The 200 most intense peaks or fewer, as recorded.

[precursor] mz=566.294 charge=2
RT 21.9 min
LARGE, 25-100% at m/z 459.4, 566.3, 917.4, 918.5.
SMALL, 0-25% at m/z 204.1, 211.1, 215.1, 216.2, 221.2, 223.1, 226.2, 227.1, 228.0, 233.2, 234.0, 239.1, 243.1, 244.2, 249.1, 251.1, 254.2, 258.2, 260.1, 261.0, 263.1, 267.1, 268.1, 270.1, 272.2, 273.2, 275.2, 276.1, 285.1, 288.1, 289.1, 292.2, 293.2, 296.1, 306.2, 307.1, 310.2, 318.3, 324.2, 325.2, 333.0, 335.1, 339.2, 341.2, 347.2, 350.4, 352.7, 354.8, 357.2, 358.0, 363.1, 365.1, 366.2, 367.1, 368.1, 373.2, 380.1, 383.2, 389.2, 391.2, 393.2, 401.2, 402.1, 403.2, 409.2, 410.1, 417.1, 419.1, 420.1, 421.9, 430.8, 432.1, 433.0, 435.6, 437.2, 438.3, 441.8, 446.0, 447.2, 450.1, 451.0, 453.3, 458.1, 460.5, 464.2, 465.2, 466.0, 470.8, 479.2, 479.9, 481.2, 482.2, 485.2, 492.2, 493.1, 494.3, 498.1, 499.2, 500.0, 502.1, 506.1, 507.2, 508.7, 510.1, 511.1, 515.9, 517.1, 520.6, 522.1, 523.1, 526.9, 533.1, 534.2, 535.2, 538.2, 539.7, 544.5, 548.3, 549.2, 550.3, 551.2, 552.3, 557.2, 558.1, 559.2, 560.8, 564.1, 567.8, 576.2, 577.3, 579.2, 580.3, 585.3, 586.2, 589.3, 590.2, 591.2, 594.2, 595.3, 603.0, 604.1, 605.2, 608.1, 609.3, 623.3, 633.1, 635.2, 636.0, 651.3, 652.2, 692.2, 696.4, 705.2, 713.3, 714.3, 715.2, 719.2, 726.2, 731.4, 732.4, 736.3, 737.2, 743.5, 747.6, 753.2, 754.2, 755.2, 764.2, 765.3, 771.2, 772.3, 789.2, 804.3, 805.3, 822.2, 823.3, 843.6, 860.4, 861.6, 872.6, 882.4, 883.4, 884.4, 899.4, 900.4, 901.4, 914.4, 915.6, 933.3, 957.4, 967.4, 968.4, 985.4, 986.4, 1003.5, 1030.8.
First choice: TIGEHLNGYK (very high)
PTMs: none | Calculated monoisotopic mass: 1130.5720 Da | Matched intensity: 50% | Backbone bonds with an ion: 9 of 9 | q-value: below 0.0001 | Protein match: UDP-glucose 6-dehydrogenase TuaD (tuaD, O32271) | Residues: 106-115 | Protein's organism: Bacillus subtilis | Order not shown by the fragments: none
Fragment ions: 215.1 [b(2)], 272.2 [b(3)], 310.2 [y(2)], 366.2 [y(6)^2], 367.1 [y(3)], 368.1 [y(3) 13C], 373.2 [a(4)], 401.2 [b(4)], 459.4 [y(8)^2], 464.2 [y(4)-17], 465.2 [y(4)-17 13C], 481.2 [y(4)], 482.2 [y(4) 13C], 515.9 [y(9)^2], 538.2 [b(5)], 557.2 [precursor-18^2], 576.2 [y(5)-18], 594.2 [y(5)], 595.3 [y(5) 13C], 651.3 [b(6)], 652.2 [b(6) 13C], 731.4 [y(6)], 732.4 [y(6) 13C], 765.3 [b(7)], 860.4 [y(7)], 861.6 [y(7) 13C], 899.4 [y(8)-18], 900.4 [y(8)-17], 901.4 [y(8)-17 13C], 917.4 [y(8)], 918.5 [y(8) 13C], 957.4 [a(9)], 985.4 [b(9)], 986.4 [b(9) 13C]

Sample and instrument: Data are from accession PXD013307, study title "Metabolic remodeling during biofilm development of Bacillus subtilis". Sample source (organism): Bacillus subtilis subsp. subtilis NCIB 3610 = ATCC 6051 = DSM 10. The sample: strain: NCIB 3610; material: pellicle biofilm cells; time: 32 h. Protease for the digest: trypsin. Frag. method: HCD. Fragment masses are of low resolution, good to about 0.5 m/z.